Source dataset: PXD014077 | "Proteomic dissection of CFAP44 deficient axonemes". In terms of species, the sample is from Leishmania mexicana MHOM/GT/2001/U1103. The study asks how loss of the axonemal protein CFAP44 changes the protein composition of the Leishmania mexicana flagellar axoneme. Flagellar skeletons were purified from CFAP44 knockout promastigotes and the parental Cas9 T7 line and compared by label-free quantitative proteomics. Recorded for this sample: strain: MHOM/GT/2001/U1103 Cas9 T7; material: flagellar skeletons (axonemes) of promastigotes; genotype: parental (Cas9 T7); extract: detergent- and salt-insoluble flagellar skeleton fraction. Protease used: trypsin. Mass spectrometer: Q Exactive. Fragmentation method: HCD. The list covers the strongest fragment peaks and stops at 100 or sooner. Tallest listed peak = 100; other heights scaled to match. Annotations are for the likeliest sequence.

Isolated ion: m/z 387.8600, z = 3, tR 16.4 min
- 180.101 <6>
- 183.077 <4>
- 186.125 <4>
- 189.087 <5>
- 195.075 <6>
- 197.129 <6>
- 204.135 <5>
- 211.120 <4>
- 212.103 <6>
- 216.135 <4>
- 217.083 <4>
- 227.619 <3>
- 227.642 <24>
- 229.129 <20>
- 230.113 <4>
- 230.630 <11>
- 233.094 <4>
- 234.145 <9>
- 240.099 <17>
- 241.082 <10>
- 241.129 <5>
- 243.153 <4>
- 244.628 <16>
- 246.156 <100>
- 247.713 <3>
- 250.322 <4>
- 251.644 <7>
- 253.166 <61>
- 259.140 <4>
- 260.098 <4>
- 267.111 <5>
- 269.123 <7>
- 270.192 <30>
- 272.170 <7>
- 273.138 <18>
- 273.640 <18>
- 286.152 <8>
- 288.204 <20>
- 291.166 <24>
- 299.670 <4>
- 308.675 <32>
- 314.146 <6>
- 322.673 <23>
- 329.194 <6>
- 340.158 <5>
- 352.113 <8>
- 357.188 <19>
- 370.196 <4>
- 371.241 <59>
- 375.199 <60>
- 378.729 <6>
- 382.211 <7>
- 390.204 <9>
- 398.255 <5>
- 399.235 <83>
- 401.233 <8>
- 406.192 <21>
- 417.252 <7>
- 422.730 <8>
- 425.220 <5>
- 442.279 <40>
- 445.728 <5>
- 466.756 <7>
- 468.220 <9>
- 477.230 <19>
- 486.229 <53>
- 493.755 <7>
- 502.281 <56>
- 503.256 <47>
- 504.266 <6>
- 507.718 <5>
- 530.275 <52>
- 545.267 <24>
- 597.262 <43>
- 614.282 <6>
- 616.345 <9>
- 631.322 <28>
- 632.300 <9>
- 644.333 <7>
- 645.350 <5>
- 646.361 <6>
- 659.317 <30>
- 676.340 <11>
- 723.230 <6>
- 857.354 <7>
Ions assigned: y2 +AR (246.16), y3 +E (375.20), y4 +Q (503.26), y5 +E (632.30), b2 +IR (270.19), b3 +E (399.24), b4 +M (530.28), b5 +E (659.32), y2-NH3 (229.13), y3-H2O (357.19), y4-NH3 (486.23), b2-NH3 (253.17), b3-NH3 (382.21), a3 (371.24), a4 (502.28), a5 (631.32), internal RE (286.15)
Suggested sequence: IREMEQEAR [99%]
Modifications: none | Molecular formula: C46H80N16O17S | Calculated monoisotopic mass: 1160.5608 Da | Mass error: -2.3 ppm | Bond coverage: 6 of 8 | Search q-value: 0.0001 | Source protein: Uncharacterized protein (LMXM_36_5340, E9ATW8) | Protein's organism: Leishmania mexicana | Observed mass: 1160.558 Da | Residues whose order the peaks leave open: I1-R2, A8-R9